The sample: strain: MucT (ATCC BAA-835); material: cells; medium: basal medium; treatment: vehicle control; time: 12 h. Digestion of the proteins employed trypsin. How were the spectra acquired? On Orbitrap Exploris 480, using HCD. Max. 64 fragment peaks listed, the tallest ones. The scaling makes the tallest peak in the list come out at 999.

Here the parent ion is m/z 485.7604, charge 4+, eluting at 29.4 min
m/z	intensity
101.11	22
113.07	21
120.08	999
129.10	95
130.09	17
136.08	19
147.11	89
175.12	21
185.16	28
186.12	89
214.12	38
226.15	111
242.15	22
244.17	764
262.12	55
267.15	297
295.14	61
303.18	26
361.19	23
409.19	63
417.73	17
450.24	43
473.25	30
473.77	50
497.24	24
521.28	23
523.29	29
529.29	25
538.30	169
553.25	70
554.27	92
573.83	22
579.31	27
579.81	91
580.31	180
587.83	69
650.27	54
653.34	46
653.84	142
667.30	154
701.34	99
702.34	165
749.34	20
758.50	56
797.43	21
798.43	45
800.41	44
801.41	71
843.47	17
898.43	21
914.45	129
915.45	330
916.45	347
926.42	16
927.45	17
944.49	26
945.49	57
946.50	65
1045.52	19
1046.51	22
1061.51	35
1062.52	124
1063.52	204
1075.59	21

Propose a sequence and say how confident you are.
{"IQHKPGTLAEVVNCFQR": 0.99}

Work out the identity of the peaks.
101.11 imm(K)
120.08 imm(F)
175.12 y1
242.15 b2
303.18 y2
450.24 y3
473.77 b9++
521.28 y14+++
529.29 b10-H2O++
538.30 b10++
553.25 y4
579.31 b11-NH3++
587.83 b11++
650.27 y5-NH3
667.30 y5
749.34 y6-NH3
1075.59 b10

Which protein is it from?
Bifunctional chorismate mutase/prephenate dehydratase (Amuc_0009, B2UL67), residues 308 to 324.

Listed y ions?
y1, y2, y3, y4, y5 and y14.

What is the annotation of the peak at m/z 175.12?
The signal at m/z 175.12 is annotated y1: the last residue (R), charge 1+.